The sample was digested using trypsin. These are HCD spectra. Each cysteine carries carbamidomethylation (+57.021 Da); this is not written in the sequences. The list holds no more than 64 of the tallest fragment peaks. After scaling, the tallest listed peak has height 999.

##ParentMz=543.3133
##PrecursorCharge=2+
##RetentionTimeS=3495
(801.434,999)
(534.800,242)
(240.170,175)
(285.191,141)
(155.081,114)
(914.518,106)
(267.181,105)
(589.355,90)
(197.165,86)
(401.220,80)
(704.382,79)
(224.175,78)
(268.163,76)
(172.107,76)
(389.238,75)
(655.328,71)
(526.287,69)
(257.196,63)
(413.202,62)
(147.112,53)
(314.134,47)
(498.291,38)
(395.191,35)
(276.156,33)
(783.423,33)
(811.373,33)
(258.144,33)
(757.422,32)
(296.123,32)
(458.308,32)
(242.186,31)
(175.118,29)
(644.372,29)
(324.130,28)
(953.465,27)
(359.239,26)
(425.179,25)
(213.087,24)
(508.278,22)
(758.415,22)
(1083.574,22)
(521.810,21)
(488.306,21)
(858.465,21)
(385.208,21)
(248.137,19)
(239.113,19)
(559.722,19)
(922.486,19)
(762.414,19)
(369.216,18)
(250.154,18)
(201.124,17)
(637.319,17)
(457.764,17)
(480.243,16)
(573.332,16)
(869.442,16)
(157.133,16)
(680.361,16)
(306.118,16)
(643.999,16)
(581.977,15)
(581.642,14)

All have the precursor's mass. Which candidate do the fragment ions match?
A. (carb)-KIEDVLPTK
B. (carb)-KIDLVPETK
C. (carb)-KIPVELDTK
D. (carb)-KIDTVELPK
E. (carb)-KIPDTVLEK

E, sequence (carb)-KIPDTVLEK. Tally of matched b and y ions: 7 for A, 8 for B, 8 for C, 7 for D and 12 for E.

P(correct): 0.99
Annotation: 147.11 -> y1, 276.16 -> y2, 389.24 -> y3, 488.31 -> y4, 589.36 -> y5, 704.38 -> y6, 801.43 -> y7, 401.22 -> y7^2+, 914.52 -> y8, 457.76 -> y8^2+, 172.11 -> b1, 285.19 -> b2, 258.14 -> y2-H2O, 783.42 -> y7-H2O, 267.18 -> b2-H2O, 268.16 -> b2-NH3, 480.24 -> b4-NH3, 680.36 -> b6-NH3, 922.49 -> b8-NH3, 257.20 -> a2, 534.80 -> p-NH3^2+, 201.12 -> int TV, 213.09 -> int PD, 296.12 -> int PDT-H2O, 314.13 -> int PDT, 413.20 -> int PDTV, 526.29 -> int PDTVL, 655.33 -> int PDTVLE